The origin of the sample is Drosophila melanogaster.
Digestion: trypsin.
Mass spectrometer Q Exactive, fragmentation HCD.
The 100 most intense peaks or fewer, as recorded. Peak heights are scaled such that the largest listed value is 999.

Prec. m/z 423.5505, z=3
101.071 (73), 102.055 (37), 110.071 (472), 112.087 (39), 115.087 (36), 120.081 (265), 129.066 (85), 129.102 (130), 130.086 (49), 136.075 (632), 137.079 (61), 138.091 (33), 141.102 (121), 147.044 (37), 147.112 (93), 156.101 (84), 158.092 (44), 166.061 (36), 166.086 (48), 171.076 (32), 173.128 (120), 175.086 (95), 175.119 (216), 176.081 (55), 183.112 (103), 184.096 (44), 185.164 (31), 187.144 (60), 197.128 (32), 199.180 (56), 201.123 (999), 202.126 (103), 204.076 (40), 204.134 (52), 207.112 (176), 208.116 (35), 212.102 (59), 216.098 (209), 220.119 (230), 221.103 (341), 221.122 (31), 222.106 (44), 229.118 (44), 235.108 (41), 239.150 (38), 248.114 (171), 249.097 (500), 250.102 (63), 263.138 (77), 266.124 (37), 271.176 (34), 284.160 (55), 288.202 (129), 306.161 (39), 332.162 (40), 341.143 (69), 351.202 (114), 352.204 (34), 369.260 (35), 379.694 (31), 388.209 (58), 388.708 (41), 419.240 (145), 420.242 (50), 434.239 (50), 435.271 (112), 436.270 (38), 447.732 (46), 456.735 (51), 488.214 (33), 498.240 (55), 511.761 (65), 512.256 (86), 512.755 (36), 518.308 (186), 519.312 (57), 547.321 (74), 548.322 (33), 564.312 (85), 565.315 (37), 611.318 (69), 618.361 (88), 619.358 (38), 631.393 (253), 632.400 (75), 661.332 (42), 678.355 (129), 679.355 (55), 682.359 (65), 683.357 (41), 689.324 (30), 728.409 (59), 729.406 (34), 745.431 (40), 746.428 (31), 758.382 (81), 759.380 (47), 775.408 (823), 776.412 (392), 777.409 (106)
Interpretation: DLQHPNEFLR - high
PTMs: none | Calculated monoisotopic mass: 1267.6309 Da | Backbone bonds with an ion: 8 of 9 | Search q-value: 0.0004 | Observed mass: 1267.630 Da | Residues the ladder does not order: D1-L2
Peaks accounted for:
- 175.119: y1
- 288.202: y2
- 435.271: y3
- 564.312: y4
- 678.355: y5
- 775.408: y6
- 388.209: y6++
- 456.735: y7++
- 229.118: b2
- 158.092: y1-NH3
- 271.176: y2-NH3
- 661.332: y5-NH3
- 758.382: y6-NH3
- 379.694: y6-NH3++
- 447.732: y7-H2O++
- 511.761: y8-H2O++
- 512.256: y8-NH3++
- 201.123: a2
- 341.143: int. PNE
- 488.214: int. PNEF
- 101.071: Imm-Q
- 102.055: Imm-E
- 110.071: Imm-H
- 112.087: Imm-R-NH3
- 120.081: Imm-F
- 202.126: a2 M+1
- 388.708: y6++ M+1
- 512.755: y8-NH3++ M+1
- 565.315: y4 M+1
- 679.355: y5 M+1
- 759.380: y6-NH3 M+1
- 776.412: y6 M+1
- 777.409: y6 M+2